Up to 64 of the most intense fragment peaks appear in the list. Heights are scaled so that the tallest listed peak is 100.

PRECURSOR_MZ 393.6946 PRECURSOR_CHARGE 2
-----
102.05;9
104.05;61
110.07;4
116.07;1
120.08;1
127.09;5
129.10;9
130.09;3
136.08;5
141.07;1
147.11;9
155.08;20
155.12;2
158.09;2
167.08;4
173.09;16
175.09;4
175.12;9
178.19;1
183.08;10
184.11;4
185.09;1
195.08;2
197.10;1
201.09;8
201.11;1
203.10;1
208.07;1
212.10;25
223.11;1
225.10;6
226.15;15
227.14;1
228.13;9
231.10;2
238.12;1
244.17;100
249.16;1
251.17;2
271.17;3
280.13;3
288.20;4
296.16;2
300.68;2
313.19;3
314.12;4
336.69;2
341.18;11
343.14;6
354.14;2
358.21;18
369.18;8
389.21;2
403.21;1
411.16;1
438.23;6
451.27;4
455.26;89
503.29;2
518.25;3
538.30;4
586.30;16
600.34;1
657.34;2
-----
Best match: EAMPNPK
Certainty: very strong
Monoisotopic mass: 785.3742 Da
Mass error: +0.6 ppm
Bond coverage: 6 of 6
Stretches of unproven order: none
Fragment annotation: y1 (147.11), y2 (244.17), y3 (358.21), y4 (455.26), y4++ (228.13), y5 (586.30), y6 (657.34), b2 (201.09), y1-H2O (129.10), y1-NH3 (130.09), y2-H2O (226.15), y2-NH3 (227.14), y3-NH3 (341.18), y4-NH3 (438.23), b2-H2O (183.08), b3-H2O (314.12), a1 (102.05), a2 (173.09), int. PN-CO (184.11), int. PN (212.10), int. MPN (343.14), imm. M (104.05)

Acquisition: Protein cleavage by trypsin. Data acquired on Orbitrap Fusion Lumos.